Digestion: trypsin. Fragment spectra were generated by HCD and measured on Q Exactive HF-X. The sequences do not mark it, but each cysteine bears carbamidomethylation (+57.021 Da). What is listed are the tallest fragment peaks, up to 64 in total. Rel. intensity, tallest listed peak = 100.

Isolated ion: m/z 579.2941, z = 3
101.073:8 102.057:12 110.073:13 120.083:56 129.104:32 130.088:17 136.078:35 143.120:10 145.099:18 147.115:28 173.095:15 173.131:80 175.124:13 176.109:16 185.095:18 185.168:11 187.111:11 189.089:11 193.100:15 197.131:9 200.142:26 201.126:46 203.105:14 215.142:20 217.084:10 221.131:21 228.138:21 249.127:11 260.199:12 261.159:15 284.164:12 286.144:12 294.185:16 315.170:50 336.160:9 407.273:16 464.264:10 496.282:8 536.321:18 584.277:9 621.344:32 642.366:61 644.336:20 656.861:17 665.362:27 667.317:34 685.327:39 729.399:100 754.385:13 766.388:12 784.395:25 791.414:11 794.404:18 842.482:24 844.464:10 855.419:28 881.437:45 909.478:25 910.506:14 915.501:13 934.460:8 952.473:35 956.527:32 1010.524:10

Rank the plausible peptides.
KYYETVASEEEFLK
Confidence: 99%

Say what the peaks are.
* 102.057 = Imm-E
* 120.083 = Imm-F
* 129.104 = y1-H2O
* 130.088 = y1-NH3
* 136.078 = Imm-Y
* 147.115 = y1
* 260.199 = y2
* 407.273 = y3
* 536.321 = y4
* 584.277 = b4
* 665.362 = y5
* 667.317 = b5-H2O
* 685.327 = b5
* 766.388 = b6-H2O
* 784.395 = b6
* 794.404 = y6
* 881.437 = y7
* 934.460 = y8-H2O
* 952.473 = y8

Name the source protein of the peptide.
NUDIX domain-containing protein (RAK27_01450, A0AAW9JYP2, Carnobacterium maltaromaticum), residues 11 to 24.

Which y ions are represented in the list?
y1, y2, y3, y4, y5, y6, y7 and y8.

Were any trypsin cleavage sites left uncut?
Missed after K1; count 1.

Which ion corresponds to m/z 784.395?
For m/z 784.395, the assignment is b6: the first 6 residues (KYYETV), charge 1+.